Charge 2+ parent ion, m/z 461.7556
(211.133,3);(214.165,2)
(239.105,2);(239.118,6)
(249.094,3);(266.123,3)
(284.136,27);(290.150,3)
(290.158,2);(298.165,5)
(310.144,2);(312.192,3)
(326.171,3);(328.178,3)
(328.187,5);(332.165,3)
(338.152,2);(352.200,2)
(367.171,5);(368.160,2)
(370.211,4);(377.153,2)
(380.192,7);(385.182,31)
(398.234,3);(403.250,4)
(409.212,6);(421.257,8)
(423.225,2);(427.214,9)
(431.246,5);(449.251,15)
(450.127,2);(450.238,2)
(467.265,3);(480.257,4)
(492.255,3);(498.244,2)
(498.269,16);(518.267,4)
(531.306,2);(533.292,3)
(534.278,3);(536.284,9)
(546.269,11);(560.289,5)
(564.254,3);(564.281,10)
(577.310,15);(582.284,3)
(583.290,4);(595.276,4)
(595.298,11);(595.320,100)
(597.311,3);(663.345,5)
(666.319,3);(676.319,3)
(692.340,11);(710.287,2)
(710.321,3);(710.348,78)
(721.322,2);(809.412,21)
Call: LVDPLTHQ (firm)
PTMs: none
Elemental formula: C41H67N11O13
Theoretical neutral mass: 921.4920 Da
Precursor error: +5.1 ppm
Matched intensity: 65%
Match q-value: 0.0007
Cleavage: one end was not made by the enzyme
Order not shown by the fragments: H7-Q8
Fragment matches:
m/z 284.136: y2
m/z 385.182: y3
m/z 498.269: y4
m/z 595.320: y5
m/z 298.165: y5 2+
m/z 710.348: y6
m/z 809.412: y7
m/z 328.187: b3
m/z 266.123: y2-H2O
m/z 367.171: y3-H2O
m/z 368.160: y3-NH3
m/z 480.257: y4-H2O
m/z 577.310: y5-H2O
m/z 692.340: y6-H2O
m/z 312.192: PLT internal
m/z 326.171: DPL internal
m/z 352.200: LTH internal
m/z 449.251: PLTH internal

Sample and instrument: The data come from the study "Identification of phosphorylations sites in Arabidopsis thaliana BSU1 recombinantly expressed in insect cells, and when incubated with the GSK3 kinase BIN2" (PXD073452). The sample derives from Arabidopsis thaliana. Digestion enzyme: chymotrypsin.